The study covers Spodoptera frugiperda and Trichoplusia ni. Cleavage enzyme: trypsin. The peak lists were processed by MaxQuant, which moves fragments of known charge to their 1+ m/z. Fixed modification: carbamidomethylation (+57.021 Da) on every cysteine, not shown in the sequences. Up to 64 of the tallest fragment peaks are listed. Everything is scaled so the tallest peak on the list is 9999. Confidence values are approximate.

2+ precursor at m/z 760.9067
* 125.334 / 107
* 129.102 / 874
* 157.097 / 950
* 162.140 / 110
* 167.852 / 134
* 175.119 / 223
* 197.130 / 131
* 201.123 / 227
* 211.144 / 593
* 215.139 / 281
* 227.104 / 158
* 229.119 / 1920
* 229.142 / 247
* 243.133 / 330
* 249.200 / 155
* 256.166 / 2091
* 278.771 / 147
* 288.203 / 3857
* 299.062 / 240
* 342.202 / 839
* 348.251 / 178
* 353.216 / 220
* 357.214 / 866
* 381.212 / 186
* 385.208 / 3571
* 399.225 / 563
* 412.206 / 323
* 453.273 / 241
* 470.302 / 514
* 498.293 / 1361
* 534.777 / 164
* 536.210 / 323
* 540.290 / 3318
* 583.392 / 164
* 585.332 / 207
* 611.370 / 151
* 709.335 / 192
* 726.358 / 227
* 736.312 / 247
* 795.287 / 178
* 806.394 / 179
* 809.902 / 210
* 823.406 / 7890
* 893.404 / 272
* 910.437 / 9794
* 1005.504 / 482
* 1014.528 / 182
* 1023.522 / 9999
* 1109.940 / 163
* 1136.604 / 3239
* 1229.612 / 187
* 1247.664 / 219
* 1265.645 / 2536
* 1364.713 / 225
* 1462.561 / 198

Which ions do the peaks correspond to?
* 175.119 = y1 +R
* 288.203 = y2 +I
* 540.290 = y4 +HD
* 726.358 = y6 +AD
* 823.406 = y7 +P
* 412.206 = y7^2
* 910.437 = y8 +S
* 1023.522 = y9 +L
* 1136.604 = y10 +I
* 1265.645 = y11 +E
* 1364.713 = y12 +V
* 157.097 = b2 +GV
* 256.166 = b3 +V
* 385.208 = b4 +E
* 498.293 = b5 +I
* 611.370 = b6 +L
* 893.404 = y8-NH3
* 1005.504 = y9-H2O
* 129.102 = a2
* 357.214 = a4
* 201.123 = internal LS
* 215.139 = internal EI-CO
* 229.119 = internal VE
* 243.133 = internal EI
* 342.202 = internal VEI
* 536.210 = internal PADHD

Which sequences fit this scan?
GVVEILSPADHDIR, firm, 99%

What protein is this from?
SFRICE_000875 (SFRICE_000875, A0A2H1VWQ8, Spodoptera frugiperda), residues 630 to 643; it is shared, with other genes numbering 2.

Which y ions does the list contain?
y1, y2, y4, y6, y7, y8, y9, y10, y11 and y12.